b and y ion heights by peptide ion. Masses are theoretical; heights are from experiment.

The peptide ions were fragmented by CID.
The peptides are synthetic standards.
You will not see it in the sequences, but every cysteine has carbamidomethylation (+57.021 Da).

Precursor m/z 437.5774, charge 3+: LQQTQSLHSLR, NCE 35
175.119 1 y1
188.121 1 y3(2+)
242.150 18 b2
256.651 2 y4(2+)
288.203 1 y2
313.193 1 y5(2+)
356.709 3 y6(2+)
370.208 2 b3
375.235 3 y3
420.738 4 y7(2+)
468.749 1 b8(2+)
471.262 20 y8(2+)
512.265 4 b9(2+)
512.294 4 y4
535.291 100 y9(2+)
568.807 1 b10(2+)
599.315 10 b5
599.320 10 y10(2+)
625.378 1 y5
686.347 1 b6
712.410 1 y6
799.431 1 b7
840.469 1 y7
941.516 1 y8
1136.606 1 b10

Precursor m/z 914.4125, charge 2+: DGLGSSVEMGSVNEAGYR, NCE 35
286.140 1 b3
338.182 5 y2
343.161 3 b4
395.204 18 y3
430.193 3 b5
466.241 19 y4
517.225 2 b6
542.248 1 y10(2+)
595.283 13 y5
616.294 10 b7
656.304 1 y12(2+)
709.326 69 y6
743.336 6 y14(2+)
745.336 26 b8
771.846 16 y15(2+)
808.395 36 y7
828.388 9 y16(2+)
856.899 7 y17(2+)
876.377 28 b9
895.427 37 y8
933.398 10 b10
952.448 100 y9
1020.430 11 b11
1083.489 69 y10
1119.499 9 b12
1212.531 78 y11
1233.542 5 b13
1311.600 19 y12
1362.584 11 b14
1398.632 17 y13
1433.621 11 b15
1485.664 4 y14
1490.643 3 b16
1542.685 1 y15
1653.706 4 b17
1655.769 1 y16

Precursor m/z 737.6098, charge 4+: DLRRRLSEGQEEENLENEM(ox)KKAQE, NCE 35
229.118 1 b2
233.145 1 b5(3+)
238.129 5 y4(2+)
270.840 1 b6(3+)
271.164 1 b4(2+)
276.119 7 y2
299.851 1 b7(3+)
302.177 2 y5(2+)
342.865 1 b8(3+)
347.156 3 y3
349.214 2 b5(2+)
361.872 1 b9(3+)
375.694 8 y6(2+)
385.219 4 b3
404.558 2 b10(3+)
412.536 1 y10(3+)
440.216 5 y7(2+)
447.573 3 b11(3+)
449.272 2 b7(2+)
450.550 1 y11(3+)
475.251 15 y4
490.587 10 b12(3+)
493.565 3 y12(3+)
497.237 33 y8(2+)
513.794 11 b8(2+)
533.601 19 b13(3+)
536.579 18 y13(3+)
541.320 5 b4
542.305 7 b9(2+)
561.758 11 y9(2+)
571.615 51 b14(3+)
579.593 3 y14(3+)
603.346 31 y5
606.334 11 b10(2+)
609.310 36 b15(3+)
618.300 7 y10(2+)
622.279 6 y15(3+)
641.286 16 y16(3+)
652.324 76 b16(3+)
670.855 24 b11(2+)
675.322 21 y11(2+)
684.301 31 y17(3+)
690.338 28 b17(3+)
697.422 12 b5
713.311 100 y18(3+)
750.381 10 y6
751.006 5 y19(3+)
782.364 27 b19(3+)
799.898 30 b13(2+)
804.365 12 y13(2+)
810.506 10 b6
825.063 17 b20(3+)
856.919 58 b14(2+)
867.761 29 b21(3+)
868.886 17 y14(2+)
879.424 19 y7
891.440 38 b22(3+)
897.538 4 b7
907.107 12 y22(3+)
913.461 41 b15(2+)
934.126 9 b23(3+)
944.802 12 y23(3+)
961.426 24 y16(2+)
977.982 33 b16(2+)
993.467 19 y8
1025.947 6 y17(2+)
1026.580 11 b8
1035.004 5 b17(2+)
1069.463 3 y18(2+)
1083.602 11 b9
1099.525 8 b18(2+)
1122.510 6 y9
1126.005 2 y19(2+)
1173.043 2 b19(2+)
1211.660 1 b10
1235.594 1 y10
1301.138 1 b21(2+)
1336.656 1 b22(2+)
1340.703 1 b11
1478.679 1 y12

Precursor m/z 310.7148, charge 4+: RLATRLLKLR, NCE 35
139.438 1 y3(3+)
144.605 5 y2(2+)
171.118 4 b3(2+)
175.119 28 y1
177.132 1 y4(3+)
200.131 5 b5(3+)
208.653 11 y3(2+)
214.827 1 y5(3+)
237.826 3 b6(3+)
265.195 2 y4(2+)
266.861 6 y6(3+)
270.192 15 b2
288.203 80 y2
299.693 28 b5(2+)
300.543 19 y7(3+)
318.219 1 b8(3+)
321.737 2 y5(2+)
324.222 2 y8(3+)
341.230 4 b3
356.235 60 b6(2+)
361.917 1 y9(3+)
399.787 8 y6(2+)
412.777 100 b7(2+)
416.298 12 y3
442.277 2 b4
450.311 12 y7(2+)
476.824 34 b8(2+)
485.830 10 y8(2+)
533.366 1 b9(2+)
542.372 2 y9(2+)
598.378 1 b5

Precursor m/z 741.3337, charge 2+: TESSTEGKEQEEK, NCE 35
231.098 2 b2
276.155 9 y2
405.162 11 b4
405.198 11 y3
475.209 5 b9(2+)
488.733 3 y8(2+)
533.257 8 y4
582.773 7 y10(2+)
626.289 100 y11(2+)
635.252 9 b6
668.281 4 b12(2+)
690.810 12 y12(2+)
692.273 17 b7
790.394 7 y6
847.416 89 y7
949.411 7 b9
976.458 24 y8
1077.469 29 b10
1077.506 29 y9
1164.538 17 y10
1206.512 17 b11
1251.570 21 y11
1335.555 26 b12

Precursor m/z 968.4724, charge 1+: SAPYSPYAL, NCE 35
366.202 1 y3
419.193 3 b4
463.255 35 y4
506.225 2 b5
550.287 12 y5
603.277 1 b6
713.350 1 y6
766.341 6 b7
810.403 100 y7
837.378 33 b8
881.440 1 y8

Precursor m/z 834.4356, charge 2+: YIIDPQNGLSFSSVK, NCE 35
246.181 1 y2
277.155 15 b2
333.213 2 y3
384.219 1 y7(2+)
390.239 5 b3
420.245 5 y4
505.266 24 b4
533.780 1 y10(2+)
567.314 6 y5
582.306 50 y11(2+)
602.318 1 b5
639.820 14 y12(2+)
654.346 17 y6
696.362 32 y13(2+)
730.377 3 b6
752.904 2 y14(2+)
767.430 3 y7
824.451 12 y8
844.420 2 b7
901.441 2 b8
938.494 9 y9
1014.525 11 b9
1066.553 4 y10
1101.557 4 b10
1163.605 100 y11
1248.626 4 b11
1278.632 54 y12
1335.658 3 b12
1391.717 23 y13
1422.690 1 b13
1504.801 1 y14
1521.758 4 b14

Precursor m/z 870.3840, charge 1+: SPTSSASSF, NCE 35
253.118 1 y2
286.140 5 b3
340.150 4 y3
373.172 22 b4
411.187 5 y4
460.204 31 b5
498.219 7 y5
531.241 100 b6
585.251 25 y6
618.273 54 b7
686.299 93 y7
705.305 60 b8
783.352 22 y8